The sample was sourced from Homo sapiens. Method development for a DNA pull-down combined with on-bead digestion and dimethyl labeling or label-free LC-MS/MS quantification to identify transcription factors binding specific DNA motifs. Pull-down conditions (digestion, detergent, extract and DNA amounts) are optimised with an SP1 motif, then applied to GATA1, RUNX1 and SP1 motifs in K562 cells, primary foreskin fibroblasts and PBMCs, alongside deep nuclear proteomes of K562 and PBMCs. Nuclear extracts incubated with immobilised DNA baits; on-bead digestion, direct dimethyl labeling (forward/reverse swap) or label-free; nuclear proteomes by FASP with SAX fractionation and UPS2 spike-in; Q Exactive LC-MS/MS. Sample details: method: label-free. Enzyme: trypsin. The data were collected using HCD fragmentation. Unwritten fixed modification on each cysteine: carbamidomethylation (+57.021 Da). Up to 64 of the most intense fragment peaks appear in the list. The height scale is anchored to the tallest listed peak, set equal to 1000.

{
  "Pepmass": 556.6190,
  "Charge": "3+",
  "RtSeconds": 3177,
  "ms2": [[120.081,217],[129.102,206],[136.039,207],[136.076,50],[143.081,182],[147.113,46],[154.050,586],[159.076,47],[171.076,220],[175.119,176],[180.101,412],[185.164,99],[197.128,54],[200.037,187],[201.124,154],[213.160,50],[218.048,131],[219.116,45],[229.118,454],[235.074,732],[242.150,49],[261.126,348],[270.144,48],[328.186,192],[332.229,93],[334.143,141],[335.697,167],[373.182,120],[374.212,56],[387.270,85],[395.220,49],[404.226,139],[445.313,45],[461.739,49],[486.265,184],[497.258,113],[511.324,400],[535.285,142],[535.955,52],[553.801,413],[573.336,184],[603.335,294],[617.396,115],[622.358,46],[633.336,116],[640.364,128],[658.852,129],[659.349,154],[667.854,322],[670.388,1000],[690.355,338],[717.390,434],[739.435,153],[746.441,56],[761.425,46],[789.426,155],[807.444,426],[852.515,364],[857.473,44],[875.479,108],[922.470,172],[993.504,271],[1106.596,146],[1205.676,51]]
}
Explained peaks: 175.119 y1 +R; 387.270 y3 +LV; 573.336 y5 +GE; 670.388 y6 +P; 335.697 y6^2; 807.444 y7 +H; 404.226 y7^2; 922.470 y8 +D; 461.739 y8^2; 993.504 y9 +A; 497.258 y9^2; 1106.596 y10 +L; 553.801 y10^2; 603.335 y11^2 +V; 667.854 y12^2 +E; 717.390 y13^2 +V; 235.074 b2 +SM[Oxidation]; 334.143 b3 +V; 789.426 y7-H2O; 395.220 y7-H2O^2; 658.852 y12-H2O^2; 659.349 y12-NH3^2; 171.076 b2-CH4SO; 270.144 b3-CH4SO; 535.285 p-CH4SO^3; 185.164 int VL-CO; 201.124 int VE-CO; 213.160 int VL; 229.118 int VE; 328.186 int VEV
Peptide matches:
  SM[Oxidation]VEVLADHPGELVR: confident
Formula: C71H118N20O24S; Calculated mass: 1666.8349 Da; Precursor error: +0.2 ppm; Backbone bonds with an ion: 11 of 14; Protein's organism: Homo sapiens; Precursor neutral mass: 1666.835 Da